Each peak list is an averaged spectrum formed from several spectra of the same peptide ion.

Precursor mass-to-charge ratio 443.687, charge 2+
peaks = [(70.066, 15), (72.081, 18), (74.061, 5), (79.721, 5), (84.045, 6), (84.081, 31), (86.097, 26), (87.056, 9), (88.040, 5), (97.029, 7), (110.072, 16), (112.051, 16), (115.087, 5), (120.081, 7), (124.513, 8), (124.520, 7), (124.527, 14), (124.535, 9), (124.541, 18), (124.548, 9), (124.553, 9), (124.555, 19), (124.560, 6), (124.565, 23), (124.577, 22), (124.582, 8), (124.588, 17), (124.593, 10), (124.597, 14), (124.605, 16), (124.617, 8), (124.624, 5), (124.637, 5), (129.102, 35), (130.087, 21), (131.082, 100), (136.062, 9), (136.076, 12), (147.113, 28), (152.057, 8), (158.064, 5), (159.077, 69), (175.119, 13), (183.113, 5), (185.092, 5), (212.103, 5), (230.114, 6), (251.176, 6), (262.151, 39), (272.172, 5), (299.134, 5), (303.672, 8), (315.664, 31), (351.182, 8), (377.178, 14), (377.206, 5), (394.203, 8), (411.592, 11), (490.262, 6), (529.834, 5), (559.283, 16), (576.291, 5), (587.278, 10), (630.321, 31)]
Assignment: SAAS(ph)LN(deam)SR [very strong]
Share of listed intensity explained: 40% | Bond coverage: 6 of 7 | Stretches of unproven order: S1-A2
Fragment assignments: 175.119 [y1+] | 262.151 [y2+] | 377.178 [y3+] | 490.262 [y4+] | 159.077 [b2+] | 230.114 [b3+] | 559.283 [y5-H3PO4+] | 630.321 [y6-H3PO4+] | 315.664 [y6-H3PO4++] | 351.182 [y7-H3PO4++] | 212.103 [b3-H2O+] | 299.134 [b4-H3PO4+] | 131.082 [a2+] | 86.097 [L/I immonium]

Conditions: Species sampled: Escherichia coli. Spectra were acquired by HCD fragmentation.